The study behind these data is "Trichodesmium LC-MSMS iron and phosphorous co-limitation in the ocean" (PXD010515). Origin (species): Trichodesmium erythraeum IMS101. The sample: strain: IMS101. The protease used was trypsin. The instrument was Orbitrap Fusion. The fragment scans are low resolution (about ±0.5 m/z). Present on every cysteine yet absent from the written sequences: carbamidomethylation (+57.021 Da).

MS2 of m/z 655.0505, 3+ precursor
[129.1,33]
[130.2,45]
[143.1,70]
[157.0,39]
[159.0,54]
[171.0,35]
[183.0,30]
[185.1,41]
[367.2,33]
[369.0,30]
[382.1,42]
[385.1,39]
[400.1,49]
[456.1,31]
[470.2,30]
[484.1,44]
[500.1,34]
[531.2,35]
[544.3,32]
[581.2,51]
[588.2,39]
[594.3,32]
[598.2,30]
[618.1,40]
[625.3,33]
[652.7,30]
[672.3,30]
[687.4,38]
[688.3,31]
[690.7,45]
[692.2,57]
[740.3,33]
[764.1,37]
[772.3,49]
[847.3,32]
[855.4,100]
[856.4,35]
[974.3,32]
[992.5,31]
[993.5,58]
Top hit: VGTLLVIFQHPANVVIDK [good, 90%]
Chemical formula: C92H151N23O24
Calculated mass: 1962.1302 Da
Error: -0.3 ppm
Share of listed intensity explained: 25%
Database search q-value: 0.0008
Protein match: Uncharacterized protein (Tery_2505, Q111W2)
Protein positions: 39-56
Peaks accounted for: 687.4 [y6], 855.4 [y8], 992.5 [y9], 690.7 [y12²⁺], 740.3 [y13²⁺], 157.0 [b2], 484.1 [b5], 129.1 [a2 or y1-H2O], 856.4 [y8 iso1]